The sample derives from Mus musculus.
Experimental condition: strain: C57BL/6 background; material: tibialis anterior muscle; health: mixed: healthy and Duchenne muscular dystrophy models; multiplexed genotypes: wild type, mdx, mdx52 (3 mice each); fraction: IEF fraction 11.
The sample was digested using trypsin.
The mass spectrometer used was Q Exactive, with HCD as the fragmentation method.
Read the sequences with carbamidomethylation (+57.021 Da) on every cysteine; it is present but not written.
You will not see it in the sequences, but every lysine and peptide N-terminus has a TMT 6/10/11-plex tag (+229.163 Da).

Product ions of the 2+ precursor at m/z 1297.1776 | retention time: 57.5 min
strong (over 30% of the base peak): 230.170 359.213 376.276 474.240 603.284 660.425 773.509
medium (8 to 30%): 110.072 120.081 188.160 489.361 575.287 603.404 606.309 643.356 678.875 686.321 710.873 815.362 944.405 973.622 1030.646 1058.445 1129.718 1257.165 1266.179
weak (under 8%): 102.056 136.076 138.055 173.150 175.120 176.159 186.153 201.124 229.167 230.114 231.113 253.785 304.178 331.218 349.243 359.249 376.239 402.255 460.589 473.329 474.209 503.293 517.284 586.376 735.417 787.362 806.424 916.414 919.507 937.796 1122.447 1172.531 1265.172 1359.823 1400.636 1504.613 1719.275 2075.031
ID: EDEM(ox)EENLTQVGSILGNLK (0.99)
Formula: C104[13C]8H187N25[15N]2O40S
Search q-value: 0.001
Protein match: Synaptosomal-associated protein 23 (Snap23, O09044)
Location: 148-166
Protein's organism: Mus musculus
Peak identities: y1 at 376.276, y2 at 489.361, y3 at 603.404, y4 at 660.425, y5 at 773.509, y7 at 973.622, y8 at 1030.646, y9 at 1129.718, b1 at 359.213, b2 at 474.240, b3 at 603.284, b7 at 1122.447, y1-NH3 at 359.249, y3-NH3 at 586.376, b4-CH4SO at 686.321, b5-CH4SO at 815.362, b6-CH4SO at 944.405, b7-CH4SO at 1058.445, b10-CH4SO at 1400.636, a1 at 331.218, a3 at 575.287, prec-CH4SO(2+) at 1265.172, internal SI at 201.124, internal TQ at 230.114, Imm-E at 102.056, intact tag at 230.170